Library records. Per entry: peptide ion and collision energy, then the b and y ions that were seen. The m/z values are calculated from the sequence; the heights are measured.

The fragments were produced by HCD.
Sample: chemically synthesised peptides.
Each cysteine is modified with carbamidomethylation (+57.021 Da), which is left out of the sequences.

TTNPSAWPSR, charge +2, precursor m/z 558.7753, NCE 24
m=203.103 i=23.3 = b2,
m=262.151 i=0.4 = y2,
m=317.146 i=10.2 = b3,
m=359.204 i=21.9 = y3,
m=400.706 i=23.7 = y7(2+),
m=414.198 i=1.4 = b4,
m=457.728 i=52.1 = y8(2+),
m=501.230 i=1.3 = b5,
m=508.251 i=2.2 = y9(2+),
m=545.283 i=17.9 = y4,
m=572.267 i=3.1 = b6,
m=616.320 i=8.0 = y5,
m=703.352 i=8.9 = y6,
m=758.347 i=4.4 = b7,
m=800.405 i=100.0 = y7,
m=855.400 i=0.3 = b8,
m=914.448 i=31.7 = y8,
m=1015.496 i=0.3 = y9

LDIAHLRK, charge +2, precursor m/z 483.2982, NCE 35
m=147.113 i=60.2 = y1,
m=229.118 i=63.4 = b2,
m=277.182 i=25.9 = y4(2+),
m=303.214 i=15.1 = y2,
m=312.701 i=32.4 = y5(2+),
m=342.202 i=17.8 = b3,
m=369.243 i=77.4 = y6(2+),
m=410.245 i=6.4 = b7(2+),
m=416.298 i=26.4 = y3,
m=426.756 i=50.2 = y7(2+),
m=550.298 i=7.4 = b5,
m=553.357 i=64.8 = y4,
m=624.394 i=100.0 = y5,
m=737.478 i=35.1 = y6,
m=852.505 i=30.4 = y7

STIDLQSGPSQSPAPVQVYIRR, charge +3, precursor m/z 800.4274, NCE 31
m=175.119 i=15.0 = y1,
m=189.087 i=13.9 = b2,
m=417.198 i=22.6 = b4,
m=515.811 i=4.3 = y8(2+),
m=530.282 i=6.9 = b5,
m=599.856 i=8.6 = y10(2+),
m=643.372 i=11.1 = y11(2+),
m=745.373 i=6.2 = b7,
m=799.444 i=30.0 = y14(2+),
m=827.955 i=58.3 = y15(2+),
m=871.471 i=100.0 = y16(2+),
m=935.500 i=45.8 = y17(2+),
m=992.042 i=23.1 = y18(2+),
m=1049.556 i=35.0 = y19(2+),
m=1106.098 i=9.3 = y20(2+)

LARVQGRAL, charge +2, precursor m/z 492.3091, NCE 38
m=132.102 i=9.2 = y1,
m=185.128 i=8.3 = b2,
m=203.139 i=4.8 = y2,
m=341.230 i=7.7 = b3,
m=391.243 i=15.5 = b7(2+),
m=400.248 i=26.1 = y7(2+),
m=416.262 i=6.5 = y4,
m=426.762 i=2.2 = b8(2+),
m=435.767 i=100.0 = y8(2+),
m=440.298 i=3.2 = b4,
m=544.320 i=15.1 = y5,
m=568.357 i=6.5 = b5,
m=625.378 i=5.8 = b6,
m=643.389 i=24.1 = y6

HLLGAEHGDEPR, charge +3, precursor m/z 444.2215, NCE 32
m=175.119 i=13.4 = y1,
m=251.150 i=55.1 = b2,
m=272.172 i=100.0 = y2,
m=355.664 i=38.2 = y6(2+),
m=364.234 i=5.0 = b3,
m=379.701 i=9.1 = b7(2+),
m=401.214 i=22.1 = y3,
m=408.212 i=3.0 = b8(2+),
m=420.186 i=4.4 = y7(2+),
m=421.256 i=3.5 = b4,
m=455.704 i=4.9 = y8(2+),
m=465.725 i=10.2 = b9(2+),
m=484.215 i=24.8 = y9(2+),
m=492.293 i=10.6 = b5,
m=516.241 i=10.8 = y4,
m=530.246 i=5.6 = b10(2+),
m=540.757 i=29.7 = y10(2+),
m=573.263 i=70.1 = y5,
m=597.299 i=9.5 = y11(2+),
m=621.336 i=24.1 = b6,
m=710.322 i=21.6 = y6,
m=839.364 i=5.4 = y7,
m=910.401 i=2.6 = y8,
m=967.423 i=12.4 = y9,
m=1080.507 i=0.9 = y10

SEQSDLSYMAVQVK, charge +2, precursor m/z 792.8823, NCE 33
m=147.113 i=26.7 = y1,
m=217.082 i=67.4 = b2,
m=246.181 i=29.4 = y2,
m=345.140 i=34.1 = b3,
m=374.240 i=57.5 = y3,
m=432.173 i=11.1 = b4,
m=473.308 i=46.1 = y4,
m=544.345 i=57.4 = y5,
m=547.199 i=17.3 = b5,
m=660.284 i=7.5 = b6,
m=675.386 i=53.0 = y6,
m=747.316 i=3.9 = b7,
m=749.366 i=1.6 = y13(2+),
m=838.449 i=54.8 = y7,
m=910.379 i=2.4 = b8,
m=925.481 i=100.0 = y8,
m=1038.565 i=36.3 = y9,
m=1153.592 i=27.5 = y10,
m=1240.624 i=48.1 = y11,
m=1368.683 i=9.9 = y12

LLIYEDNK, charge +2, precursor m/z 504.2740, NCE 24
m=147.113 i=0.7 = y1,
m=227.175 i=72.0 = b2,
m=261.156 i=8.4 = y2,
m=334.648 i=0.3 = y5(2+),
m=340.259 i=7.2 = b3,
m=376.183 i=4.5 = y3,
m=391.190 i=13.6 = y6(2+),
m=447.732 i=2.4 = y7(2+),
m=503.323 i=0.6 = b4,
m=505.225 i=10.8 = y4,
m=632.365 i=0.3 = b5,
m=668.289 i=51.6 = y5,
m=747.392 i=0.6 = b6,
m=781.373 i=100.0 = y6,
m=861.435 i=0.1 = b7,
m=894.457 i=11.3 = y7

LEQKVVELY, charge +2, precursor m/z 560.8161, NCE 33
m=182.081 i=100.0 = y1,
m=243.134 i=27.4 = b2,
m=295.165 i=29.3 = y2,
m=371.193 i=14.5 = b3,
m=413.737 i=4.5 = b7(2+),
m=499.287 i=11.4 = b4,
m=598.356 i=28.2 = b5,
m=697.424 i=30.4 = b6,
m=750.440 i=5.1 = y6,
m=826.467 i=56.3 = b7,
m=878.498 i=12.1 = y7,
m=939.551 i=11.0 = b8,
m=1007.541 i=4.0 = y8

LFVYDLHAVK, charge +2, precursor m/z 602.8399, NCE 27
m=147.113 i=7.8 = y1,
m=246.181 i=3.4 = y2,
m=261.160 i=100.0 = b2,
m=317.218 i=6.6 = y3,
m=341.698 i=0.3 = y6(2+),
m=360.228 i=15.1 = b3,
m=423.229 i=4.3 = y7(2+),
m=454.277 i=9.0 = y4,
m=472.764 i=32.6 = y8(2+),
m=480.253 i=0.7 = b8(2+),
m=523.292 i=0.8 = b4,
m=546.298 i=22.8 = y9(2+),
m=567.361 i=12.8 = y5,
m=638.318 i=1.6 = b5,
m=682.388 i=22.2 = y6,
m=751.403 i=0.5 = b6,
m=845.452 i=72.0 = y7,
m=888.461 i=1.7 = b7,
m=944.520 i=79.6 = y8,
m=959.499 i=2.9 = b8,
m=1058.567 i=3.4 = b9,
m=1091.588 i=9.9 = y9

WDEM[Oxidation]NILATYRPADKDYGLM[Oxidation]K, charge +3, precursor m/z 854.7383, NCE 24
m=147.113 i=17.6 = y1,
m=302.114 i=12.8 = b2,
m=407.232 i=9.3 = y3,
m=431.156 i=8.4 = b3,
m=578.192 i=7.1 = b4,
m=627.317 i=16.4 = y5,
m=787.388 i=21.5 = y13(2+),
m=822.906 i=57.1 = y14(2+),
m=846.888 i=10.5 = b14(2+),
m=870.439 i=13.6 = y7,
m=879.448 i=72.3 = y15(2+),
m=935.990 i=10.6 = y16(2+),
m=968.449 i=6.9 = b16(2+),
m=985.466 i=100.0 = y8,
m=993.012 i=29.1 = y17(2+),
m=1066.529 i=19.3 = y18(2+),
m=1131.051 i=31.9 = y19(2+),
m=1153.556 i=7.3 = y10,
m=1188.564 i=38.5 = y20(2+),
m=1208.551 i=9.1 = b20(2+)

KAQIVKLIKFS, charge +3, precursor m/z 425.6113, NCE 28
m=106.050 i=24.7 = y1,
m=200.139 i=5.3 = b2,
m=253.118 i=49.6 = y2,
m=304.194 i=25.2 = y5(2+),
m=328.198 i=13.3 = b3,
m=368.242 i=30.8 = y6(2+),
m=381.213 i=47.1 = y3,
m=391.268 i=30.5 = b7(2+),
m=417.776 i=7.8 = y7(2+),
m=441.282 i=63.9 = b4,
m=447.810 i=8.1 = b8(2+),
m=474.318 i=10.5 = y8(2+),
m=494.297 i=51.8 = y4,
m=511.858 i=39.0 = b9(2+),
m=538.347 i=17.5 = y9(2+),
m=540.350 i=53.4 = b5,
m=573.866 i=100.0 = y10(2+),
m=585.392 i=13.8 = b10(2+),
m=607.381 i=61.8 = y5,
m=668.445 i=18.7 = b6,
m=735.476 i=48.1 = y6,
m=781.529 i=6.4 = b7,
m=834.545 i=10.2 = y7,
m=894.614 i=16.7 = b8,
m=947.629 i=5.6 = y8